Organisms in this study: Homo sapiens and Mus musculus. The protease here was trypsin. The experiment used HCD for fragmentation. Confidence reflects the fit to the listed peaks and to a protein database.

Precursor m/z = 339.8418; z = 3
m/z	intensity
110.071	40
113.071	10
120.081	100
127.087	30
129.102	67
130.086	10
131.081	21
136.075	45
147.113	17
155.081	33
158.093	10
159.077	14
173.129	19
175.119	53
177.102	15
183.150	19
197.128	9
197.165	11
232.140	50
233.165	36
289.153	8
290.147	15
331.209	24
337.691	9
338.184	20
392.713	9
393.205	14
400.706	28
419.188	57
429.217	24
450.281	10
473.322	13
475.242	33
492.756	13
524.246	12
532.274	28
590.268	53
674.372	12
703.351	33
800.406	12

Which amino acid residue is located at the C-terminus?
It is arginine (R).

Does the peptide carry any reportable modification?
Modifications to report: none.

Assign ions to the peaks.
y1 +R = 175.12, y2 +G = 232.14, y3 +V = 331.21, b3 +SLH = 338.18, b5 +GE = 524.25, y1-NH3 = 158.09, a2 = 173.13, imm(H) = 110.07, imm(Y) = 136.08

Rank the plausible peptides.
SLHGEYVGR
How sure: 99%

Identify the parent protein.
Sodium-driven chloride bicarbonate exchanger (SLC4A10, Q6U841, Homo sapiens), residues 705 to 713; number of other genes with the same peptide: 1.

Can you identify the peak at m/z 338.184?
The peak at m/z 338.184 is b3: the first 3 residues (SLH), charge 1+.